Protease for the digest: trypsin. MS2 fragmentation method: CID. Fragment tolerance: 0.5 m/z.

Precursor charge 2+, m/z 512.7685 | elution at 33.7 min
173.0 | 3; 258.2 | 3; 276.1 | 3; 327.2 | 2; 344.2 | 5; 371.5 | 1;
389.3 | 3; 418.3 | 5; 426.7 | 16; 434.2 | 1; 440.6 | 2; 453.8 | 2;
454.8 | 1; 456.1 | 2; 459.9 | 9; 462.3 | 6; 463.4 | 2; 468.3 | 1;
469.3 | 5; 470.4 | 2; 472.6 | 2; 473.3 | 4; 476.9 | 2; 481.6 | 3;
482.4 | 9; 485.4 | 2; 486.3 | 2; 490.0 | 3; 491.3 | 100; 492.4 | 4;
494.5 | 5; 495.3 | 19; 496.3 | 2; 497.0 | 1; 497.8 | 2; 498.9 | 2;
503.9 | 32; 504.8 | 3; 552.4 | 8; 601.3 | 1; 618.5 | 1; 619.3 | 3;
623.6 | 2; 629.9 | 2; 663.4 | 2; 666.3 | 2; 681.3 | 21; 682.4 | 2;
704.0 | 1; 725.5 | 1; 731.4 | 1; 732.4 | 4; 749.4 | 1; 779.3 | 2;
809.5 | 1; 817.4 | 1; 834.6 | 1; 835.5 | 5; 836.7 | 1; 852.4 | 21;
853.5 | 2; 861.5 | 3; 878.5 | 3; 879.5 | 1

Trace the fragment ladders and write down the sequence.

Precursor: m/z 512.7685; charge: 2+; neutral mass: 1023.522 Da.

y series (read from the C-terminus; start 19.018, water plus a proton):
y2 276.1: +257.1 = possibly A + W, or C(+57.02) + P, or E + K/Q, or R + T
y3 389.3: +113.2 = L/I
y4 552.4: +163.1 = Y
y5 681.3: +128.9 = E
y(n) 852.4: +171.1 = possibly G + N
From the last y ion up to MH+: 172.1 = possibly A + T, or D + G

The b ladder begins at 1.007 (a proton) and is read from the N-terminus:
b2 173.0: +172.0 = possibly A + T, or D + G
b(n) 344.2: +171.2 = possibly G + N
b(n) 473.3: +129.1 = E
b(n) 878.5: +405.2 = residues not identified by this step
From the final b ion to the full peptide (MH+, water subtracted): 128.0 = K/Q

The complement of y 276.1 lies 129.1 from b 878.5: E

The steps fix [gap 172.0][gap 171.2]EYLE(K/Q), where a mass stands for residues that they leave open. L is written for L/I.

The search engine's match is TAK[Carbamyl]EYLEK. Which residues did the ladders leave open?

The gap of 172.0 is TA, calculated 172.085.
The gap of 171.2 is K[Carbamyl], calculated 171.101.
Whole peptide: calculated 1023.524 Da, measured 1023.522.

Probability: 90%
Annotation: 173.0: b(2), 258.2: y(2)-H2O, 276.1: y(2), 327.2: b(3)-NH3, 344.2: b(3), 389.3: y(3), 426.7: y(6)++, 462.3: y(7)++, 473.3: b(4), 503.9: precursor-H2O++, 552.4: y(4), 619.3: b(5)-NH3, 681.3: y(5), 682.4: y(5) isotope, 732.4: b(6)-NH3, 835.5: y(6)-NH3, 836.7: y(6)-NH3 isotope, 852.4: y(6), 853.5: y(6) isotope, 861.5: b(7)-NH3, 878.5: b(7), 879.5: b(7) isotope